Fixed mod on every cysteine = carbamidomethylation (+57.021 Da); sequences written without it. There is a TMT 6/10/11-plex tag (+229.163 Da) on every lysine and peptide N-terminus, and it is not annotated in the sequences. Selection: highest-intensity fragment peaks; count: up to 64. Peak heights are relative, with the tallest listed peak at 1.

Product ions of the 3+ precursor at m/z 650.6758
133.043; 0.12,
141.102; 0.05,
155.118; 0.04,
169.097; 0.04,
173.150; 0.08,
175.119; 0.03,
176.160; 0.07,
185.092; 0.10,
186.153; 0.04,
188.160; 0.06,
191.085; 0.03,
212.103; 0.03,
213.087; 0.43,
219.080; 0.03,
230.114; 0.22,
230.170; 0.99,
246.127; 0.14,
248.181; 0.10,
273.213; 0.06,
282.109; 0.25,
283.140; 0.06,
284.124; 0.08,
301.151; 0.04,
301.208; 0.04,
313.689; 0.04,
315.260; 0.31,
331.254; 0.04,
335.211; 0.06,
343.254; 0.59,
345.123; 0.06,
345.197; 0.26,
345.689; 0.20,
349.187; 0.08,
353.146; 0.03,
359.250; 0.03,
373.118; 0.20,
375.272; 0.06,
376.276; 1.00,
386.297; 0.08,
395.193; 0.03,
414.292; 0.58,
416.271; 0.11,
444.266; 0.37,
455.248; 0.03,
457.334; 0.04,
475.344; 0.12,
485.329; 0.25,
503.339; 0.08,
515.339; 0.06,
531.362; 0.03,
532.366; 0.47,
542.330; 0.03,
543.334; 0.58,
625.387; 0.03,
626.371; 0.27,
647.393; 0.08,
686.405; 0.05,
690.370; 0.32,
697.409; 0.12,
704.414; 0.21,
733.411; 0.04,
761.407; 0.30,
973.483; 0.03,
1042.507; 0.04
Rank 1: DVVM[+15.9949]APDCIGDGVK
How sure: 99%
Modifications: oxidation on M4; Formula: C77[13C]8H142N18[15N]2O27S2; Monoisotopic mass: 1949.0004 Da; Explained intensity: 56%; Backbone bonds with an ion: 11 of 13; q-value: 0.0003; Observed mass: 1949.006 Da
What each peak is: 133.043 [imm. C(cam)], 230.170 [intact tag], 284.124 [internal APD], 345.197 [b1], 359.250 [y1-NH3], 373.118 [internal PDC], 376.276 [y1], 416.271 [a2], 444.266 [b2], 457.334 [y2-H2O], 475.344 [y2], 515.339 [a3], 532.366 [y3], 543.334 [b3], 626.371 [b4-CH4SO], 647.393 [y4], 686.405 [y5-H2O], 690.370 [b4], 697.409 [b5-CH4SO], 704.414 [y5], 733.411 [a5], 761.407 [b5], 973.483 [b7]

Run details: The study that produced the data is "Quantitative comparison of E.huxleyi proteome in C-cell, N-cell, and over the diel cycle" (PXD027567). Species: Emiliania huxleyi. Cleaved with trypsin. Spectra were recorded on Q Exactive HF using HCD fragmentation.